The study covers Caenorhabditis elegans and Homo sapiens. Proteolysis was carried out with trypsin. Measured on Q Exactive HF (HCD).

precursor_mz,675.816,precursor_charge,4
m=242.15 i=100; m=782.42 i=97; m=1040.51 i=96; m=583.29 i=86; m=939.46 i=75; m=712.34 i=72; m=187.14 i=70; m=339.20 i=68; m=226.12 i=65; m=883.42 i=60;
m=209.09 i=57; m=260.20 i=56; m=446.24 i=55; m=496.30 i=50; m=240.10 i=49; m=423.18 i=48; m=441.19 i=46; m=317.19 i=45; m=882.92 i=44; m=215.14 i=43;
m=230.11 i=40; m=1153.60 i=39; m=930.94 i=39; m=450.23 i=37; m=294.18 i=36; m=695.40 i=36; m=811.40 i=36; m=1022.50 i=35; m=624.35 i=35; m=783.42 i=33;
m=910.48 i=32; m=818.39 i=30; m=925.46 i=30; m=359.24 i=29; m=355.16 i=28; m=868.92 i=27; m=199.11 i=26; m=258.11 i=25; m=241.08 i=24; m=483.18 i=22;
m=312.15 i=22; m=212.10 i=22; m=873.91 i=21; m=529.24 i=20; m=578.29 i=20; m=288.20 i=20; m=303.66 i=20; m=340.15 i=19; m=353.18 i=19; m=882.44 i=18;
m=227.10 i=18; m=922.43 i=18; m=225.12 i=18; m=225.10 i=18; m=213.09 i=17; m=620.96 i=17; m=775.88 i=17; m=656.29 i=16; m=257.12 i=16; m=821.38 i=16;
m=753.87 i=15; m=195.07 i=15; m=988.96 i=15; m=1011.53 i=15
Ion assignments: 199.11 is a2, 209.09 is b2-H2O, 212.10 is int(TGA-H2O), 227.10 is b2, 230.11 is int(TGA), 317.19 is y3, 339.20 is int(PLQ), 355.16 is int(PQE), 446.24 is y4, 450.23 is b4-H2O, 483.18 is int(EESH), 578.29 is b5-H2O, 583.29 is y5, 620.96 is y17(3+), 712.34 is y6, 753.87 is y14(2+), 811.40 is y7, 818.39 is y15(2+), 873.91 is y16-NH3(2+), 882.44 is y8, 922.43 is y9-NH3, 930.94 is y17(2+), 939.46 is y9, 1022.50 is y10-H2O, 1040.51 is y10, 1153.60 is y11
Rank 1: EPLQQEDPQEESHLTGAVEHEAAR 0.99
PTMs: none | Source protein: Protein moonraker (KIAA0753, Q2KHM9) | Species: Homo sapiens | Stretches of unproven order: E1-P2, L3-D7, P8-Q9, E11-H13, A22-R24